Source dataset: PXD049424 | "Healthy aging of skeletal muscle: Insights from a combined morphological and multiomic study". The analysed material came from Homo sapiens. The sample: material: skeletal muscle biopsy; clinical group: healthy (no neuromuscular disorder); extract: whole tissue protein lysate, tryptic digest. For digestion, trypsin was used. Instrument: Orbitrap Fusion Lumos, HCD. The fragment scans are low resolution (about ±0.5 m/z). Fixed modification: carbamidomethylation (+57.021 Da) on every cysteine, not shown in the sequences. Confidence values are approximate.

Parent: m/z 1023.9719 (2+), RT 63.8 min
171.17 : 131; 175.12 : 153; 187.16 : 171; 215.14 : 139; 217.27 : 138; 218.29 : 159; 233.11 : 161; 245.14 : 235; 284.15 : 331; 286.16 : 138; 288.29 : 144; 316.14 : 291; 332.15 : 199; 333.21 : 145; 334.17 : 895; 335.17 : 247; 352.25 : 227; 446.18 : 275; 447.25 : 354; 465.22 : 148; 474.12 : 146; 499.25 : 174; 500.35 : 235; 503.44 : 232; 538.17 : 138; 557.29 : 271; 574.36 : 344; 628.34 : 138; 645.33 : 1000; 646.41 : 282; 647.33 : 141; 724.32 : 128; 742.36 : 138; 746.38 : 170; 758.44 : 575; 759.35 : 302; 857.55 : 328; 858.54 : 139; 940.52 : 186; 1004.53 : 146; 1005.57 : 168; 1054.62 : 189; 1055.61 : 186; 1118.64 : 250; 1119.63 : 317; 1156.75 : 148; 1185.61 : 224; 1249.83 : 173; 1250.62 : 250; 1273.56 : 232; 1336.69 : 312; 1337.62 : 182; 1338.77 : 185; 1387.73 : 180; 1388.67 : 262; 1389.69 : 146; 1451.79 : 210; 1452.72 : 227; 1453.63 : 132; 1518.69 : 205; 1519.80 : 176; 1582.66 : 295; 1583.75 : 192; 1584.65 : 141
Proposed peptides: {"YSTLMDSMNM[+15.9949]VLAQNNAK": "98%"}
Formula: C84H139N23O30S3 | Monoisotopic mass: 2045.9220 Da | Precursor mass error: +3.5 ppm | Matched intensity: 50% | Bonds covered: 13 of 17 | Protein match: Nebulin (NEB, P20929) | Residues: 1969-1986 | Species: Homo sapiens | Measured neutral mass: 2045.929 Da | Residues whose order the peaks leave open: Y1-T3, S7-M8, A17-K18
Ion assignments: y2 218.29; b2-H2O 233.11; y3 332.15; b3-H2O 334.17; b3 352.25; y4 446.18; b4-H2O 447.25; b4 465.22; y5-NH3 557.29; y5 574.36; y6-NH3 628.34; y6 645.33; y6 isotope 646.41; y7 758.44; y7 isotope 759.35; y8 857.55; y8 isotope 858.54; y9 1004.53; y10 1118.64; y12 1336.69; y12 isotope 1337.62; y13 1451.79; y13 isotope 1452.72; y14 1582.66